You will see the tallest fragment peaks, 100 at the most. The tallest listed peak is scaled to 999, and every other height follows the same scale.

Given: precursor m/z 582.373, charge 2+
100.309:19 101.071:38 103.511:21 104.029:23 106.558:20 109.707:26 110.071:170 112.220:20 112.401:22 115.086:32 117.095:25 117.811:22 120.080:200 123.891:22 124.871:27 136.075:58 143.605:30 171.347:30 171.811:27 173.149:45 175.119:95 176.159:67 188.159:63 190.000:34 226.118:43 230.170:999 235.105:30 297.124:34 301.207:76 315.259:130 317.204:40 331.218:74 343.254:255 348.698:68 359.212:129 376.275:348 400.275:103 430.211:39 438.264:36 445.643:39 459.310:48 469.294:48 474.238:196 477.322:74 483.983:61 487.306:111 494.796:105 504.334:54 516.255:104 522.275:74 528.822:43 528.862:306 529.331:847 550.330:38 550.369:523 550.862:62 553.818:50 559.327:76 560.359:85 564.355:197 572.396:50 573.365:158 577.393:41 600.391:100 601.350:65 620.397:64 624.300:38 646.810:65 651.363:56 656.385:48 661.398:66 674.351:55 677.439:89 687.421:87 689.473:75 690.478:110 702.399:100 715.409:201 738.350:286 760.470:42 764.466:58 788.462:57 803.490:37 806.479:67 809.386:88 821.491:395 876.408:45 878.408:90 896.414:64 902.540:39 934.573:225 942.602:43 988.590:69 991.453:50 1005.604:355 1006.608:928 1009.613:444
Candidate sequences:
* [+229.1629]-LGSLSTK[+229.1629] [99%]
PTMs: a TMT 6/10/11-plex tag on the N-terminus and a TMT 6/10/11-plex tag on K7; Monoisotopic mass: 1162.7327 Da; Share of listed intensity explained: 29%; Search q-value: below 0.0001; Stretches of unproven order: none
Identified fragments:
230.170	whole tag
315.259	a1
343.254	b1
376.275	y1
400.275	b2
459.310	a3
469.294	b3-H2O
477.322	y2
487.306	b3
564.355	y3
572.396	a4
573.365	precursor-H2O++
600.391	b4
677.439	y4
687.421	b5
760.470	a6
764.466	y5
788.462	b6
821.491	y6

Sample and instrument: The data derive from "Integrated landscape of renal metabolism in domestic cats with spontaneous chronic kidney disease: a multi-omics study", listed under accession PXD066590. Sample origin: Felis catus. Proteins were cut into peptides with trypsin. Tandem mass spectra were obtained on Orbitrap Fusion Lumos.